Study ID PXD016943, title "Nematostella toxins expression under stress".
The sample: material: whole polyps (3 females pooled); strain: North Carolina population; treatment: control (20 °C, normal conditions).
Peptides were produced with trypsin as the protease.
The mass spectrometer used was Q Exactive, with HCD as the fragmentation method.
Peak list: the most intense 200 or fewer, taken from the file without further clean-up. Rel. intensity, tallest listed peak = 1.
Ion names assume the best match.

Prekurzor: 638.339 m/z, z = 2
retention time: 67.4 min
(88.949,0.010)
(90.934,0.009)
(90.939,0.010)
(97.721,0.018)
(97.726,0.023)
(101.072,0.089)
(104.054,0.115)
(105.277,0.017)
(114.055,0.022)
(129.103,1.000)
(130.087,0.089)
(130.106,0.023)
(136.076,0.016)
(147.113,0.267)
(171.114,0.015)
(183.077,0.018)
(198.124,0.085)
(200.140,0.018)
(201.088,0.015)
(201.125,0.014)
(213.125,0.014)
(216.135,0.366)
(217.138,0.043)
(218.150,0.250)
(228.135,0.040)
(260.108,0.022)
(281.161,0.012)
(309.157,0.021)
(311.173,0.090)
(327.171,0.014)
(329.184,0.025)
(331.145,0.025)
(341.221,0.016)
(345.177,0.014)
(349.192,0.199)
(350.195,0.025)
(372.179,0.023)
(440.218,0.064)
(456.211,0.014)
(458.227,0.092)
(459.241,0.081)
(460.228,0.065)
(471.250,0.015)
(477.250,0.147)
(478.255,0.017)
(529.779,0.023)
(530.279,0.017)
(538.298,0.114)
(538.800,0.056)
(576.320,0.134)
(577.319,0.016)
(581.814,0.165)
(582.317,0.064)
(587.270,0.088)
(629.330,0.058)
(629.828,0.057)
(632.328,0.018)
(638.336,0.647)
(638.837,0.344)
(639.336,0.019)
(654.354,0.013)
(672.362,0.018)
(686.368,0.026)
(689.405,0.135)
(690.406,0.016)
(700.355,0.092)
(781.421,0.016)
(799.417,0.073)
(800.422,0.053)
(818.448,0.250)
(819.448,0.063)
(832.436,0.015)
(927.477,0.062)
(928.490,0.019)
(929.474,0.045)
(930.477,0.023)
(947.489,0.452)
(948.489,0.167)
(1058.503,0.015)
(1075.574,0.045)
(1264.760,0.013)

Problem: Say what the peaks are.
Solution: 147.11 (y1 +K); 218.15 (y2 +A); 349.19 (y3 +M); 477.25 (y4 +Q); 576.32 (y5 +V); 689.41 (y6 +L); 818.45 (y7 +E); 947.49 (y8 +E); 538.30 (y9++ +K); 581.81 (y10++ +S); 114.06 (b1 +(ac)-A); 201.09 (b2 +S); 329.18 (b3 +K); 458.23 (b4 +E); 587.27 (b5 +E); 700.36 (b6 +L); 799.42 (b7 +V); 927.48 (b8 +Q); 129.10 (y1-H2O); 130.09 (y1-NH3); 200.14 (y2-H2O); 201.13 (y2-NH3); 459.24 (y4-H2O); 460.23 (y4-NH3); 929.47 (y8-H2O); 529.78 (y9-NH3++); 183.08 (b2-H2O); 311.17 (b3-H2O); 440.22 (b4-H2O); 672.36 (a6); 629.33 (p-H2O++); 638.34 (p++); 198.12 (internal SK-H2O); 216.14 (internal SK); 228.14 (internal VQ); 260.11 (internal QM); 331.15 (internal QMA); 341.22 (internal LVQ); 345.18 (internal SKE); 372.18 (internal EEL); 471.25 (internal EELV); 101.07 (imm(Q)); 104.05 (imm(M)); 130.11 (y1-H2O isotope); 217.14 (internal SK isotope); 350.20 (y3 isotope); 478.26 (y4 isotope); 530.28 (y9-NH3++ isotope); 538.80 (y9++ isotope); 577.32 (y5 isotope); 582.32 (y10++ isotope); 629.83 (p-H2O++ isotope); 638.84 (p++ isotope); 639.34 (p++ 2nd isotope); 690.41 (y6 isotope); 800.42 (b7 isotope); 819.45 (y7 isotope); 930.48 (y8-H2O isotope); 948.49 (y8 isotope)

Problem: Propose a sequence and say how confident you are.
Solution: (ac)-ASKEELVQMAK 0.99